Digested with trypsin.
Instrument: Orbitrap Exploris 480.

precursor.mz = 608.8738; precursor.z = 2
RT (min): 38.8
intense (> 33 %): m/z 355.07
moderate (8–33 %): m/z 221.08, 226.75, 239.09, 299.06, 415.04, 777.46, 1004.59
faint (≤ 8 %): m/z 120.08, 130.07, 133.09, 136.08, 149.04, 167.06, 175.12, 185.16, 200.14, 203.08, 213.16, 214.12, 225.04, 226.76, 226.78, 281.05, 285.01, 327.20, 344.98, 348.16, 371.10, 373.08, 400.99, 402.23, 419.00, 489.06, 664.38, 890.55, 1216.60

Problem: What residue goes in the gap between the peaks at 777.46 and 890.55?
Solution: Delta = 113.09; match: leucine or isoleucine (L/I) (residue mass 113.08).

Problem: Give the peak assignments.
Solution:
* 1004.59 = y8
* 777.46 = y6
* 185.16 = a2
* 327.20 = b3
* 664.38 = y5
* 213.16 = b2
* 136.08 = Y immonium
* 890.55 = y7
* 175.12 = y1

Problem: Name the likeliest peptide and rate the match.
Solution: IVNILNVIYR
Est. probability: 0.99

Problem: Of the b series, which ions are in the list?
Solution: b2 and b3.

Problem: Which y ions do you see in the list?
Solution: y1, y5, y6, y7 and y8.

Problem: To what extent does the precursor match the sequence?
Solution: The calculated m/z comes out at 608.8742, for an error of -0.7 ppm.

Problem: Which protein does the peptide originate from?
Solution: Snake venom metalloproteinase (A0A1L8D691, Bothrops atrox), residues 229 to 238.